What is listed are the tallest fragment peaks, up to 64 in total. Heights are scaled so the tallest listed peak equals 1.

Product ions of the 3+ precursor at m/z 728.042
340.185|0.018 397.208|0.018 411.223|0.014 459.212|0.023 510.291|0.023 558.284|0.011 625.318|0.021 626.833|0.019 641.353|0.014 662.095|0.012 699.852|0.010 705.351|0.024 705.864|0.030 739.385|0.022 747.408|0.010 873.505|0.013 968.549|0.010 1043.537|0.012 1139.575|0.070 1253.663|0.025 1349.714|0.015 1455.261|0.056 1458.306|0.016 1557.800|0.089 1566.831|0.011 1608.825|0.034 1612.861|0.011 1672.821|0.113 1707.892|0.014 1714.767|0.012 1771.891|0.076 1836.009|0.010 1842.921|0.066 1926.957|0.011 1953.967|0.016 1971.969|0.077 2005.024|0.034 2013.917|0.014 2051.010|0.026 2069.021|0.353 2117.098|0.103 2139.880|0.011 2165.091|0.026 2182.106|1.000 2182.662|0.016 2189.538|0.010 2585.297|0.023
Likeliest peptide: LPEAVDFGTLPSLHFVHM[Oxidation]R
Confidence: 99%
PTMs: oxidation on M18
Share of listed intensity explained: 84%
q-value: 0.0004
Species: Mus musculus
Observed mass: 2181.104 Da
Order not shown by the fragments: G8-T9, P11-H14, H17-R19
Fragment assignments:
340.185  b_3
397.208  int. PEAV
411.223  b_4
459.212  y_3
510.291  b_5
558.284  y_4
625.318  b_6
626.833  y_10(2+)
641.353  y_5-CH4SO
705.351  y_5
705.864  y_12(2+)
739.385  b_14(2+)
1043.537  b_10
1139.575  y_9
1557.800  y_13
1608.825  y_14-CH4SO
1672.821  y_14
1707.892  y_15-CH4SO
1771.891  y_15
1842.921  y_16
1953.967  y_17-H2O
1971.969  y_17
2005.024  y_18-CH4SO
2051.010  y_18-H2O
2069.021  y_18
2182.106  parent

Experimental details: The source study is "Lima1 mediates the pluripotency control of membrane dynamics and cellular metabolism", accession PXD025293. The sample was obtained from Mus musculus. Conditions of this sample: treatment: proximity-dependent biotinylation of Lima1 interactors; extract: anti-biotin antibody enrichment of biotinylated peptides. Proteins were cut into peptides with trypsin. Acquisition was done on timsTOF Pro. Note that fragments of known charge are reported as if singly charged.